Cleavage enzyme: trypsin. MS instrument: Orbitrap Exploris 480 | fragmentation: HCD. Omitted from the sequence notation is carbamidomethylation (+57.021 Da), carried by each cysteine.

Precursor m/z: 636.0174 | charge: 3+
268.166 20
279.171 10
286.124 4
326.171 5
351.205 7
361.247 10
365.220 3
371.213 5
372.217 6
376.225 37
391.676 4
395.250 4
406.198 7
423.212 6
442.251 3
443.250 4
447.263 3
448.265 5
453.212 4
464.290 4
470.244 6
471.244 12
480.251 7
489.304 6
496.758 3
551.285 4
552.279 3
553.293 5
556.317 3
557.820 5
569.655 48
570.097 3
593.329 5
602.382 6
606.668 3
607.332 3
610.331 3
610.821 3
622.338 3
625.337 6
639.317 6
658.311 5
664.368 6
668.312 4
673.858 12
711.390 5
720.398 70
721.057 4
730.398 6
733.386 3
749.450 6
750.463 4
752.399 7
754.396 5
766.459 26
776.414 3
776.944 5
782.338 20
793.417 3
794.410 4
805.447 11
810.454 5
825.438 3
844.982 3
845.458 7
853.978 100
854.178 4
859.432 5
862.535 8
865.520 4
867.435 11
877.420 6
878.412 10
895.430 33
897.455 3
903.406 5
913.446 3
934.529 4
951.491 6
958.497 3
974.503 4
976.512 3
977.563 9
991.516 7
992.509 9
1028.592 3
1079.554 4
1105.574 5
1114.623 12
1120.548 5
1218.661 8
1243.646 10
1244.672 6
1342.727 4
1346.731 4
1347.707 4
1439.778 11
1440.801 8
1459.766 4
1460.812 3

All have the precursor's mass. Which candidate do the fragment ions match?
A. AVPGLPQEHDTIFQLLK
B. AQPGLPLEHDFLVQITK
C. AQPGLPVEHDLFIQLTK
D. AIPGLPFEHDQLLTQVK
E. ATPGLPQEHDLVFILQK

Candidate C, AQPGLPVEHDLFIQLTK.

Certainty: 99%
Ions assigned:
268.166 int. PGL
326.171 int. PVE
361.247 y3
365.220 int. PGLP
489.304 y4
557.820 y9 2+
569.655 y15 3+
593.329 int. PGLPVE
602.382 y5
622.338 y10 2+
711.390 y12-H2O 2+
720.398 y12 2+
749.450 y6
776.944 y13 2+
805.447 y14 2+
844.982 y15-H2O 2+
845.458 y15-NH3 2+
853.978 y15 2+
862.535 y7
977.563 y8
1114.623 y9
1243.646 y10
1342.727 y11
1439.778 y12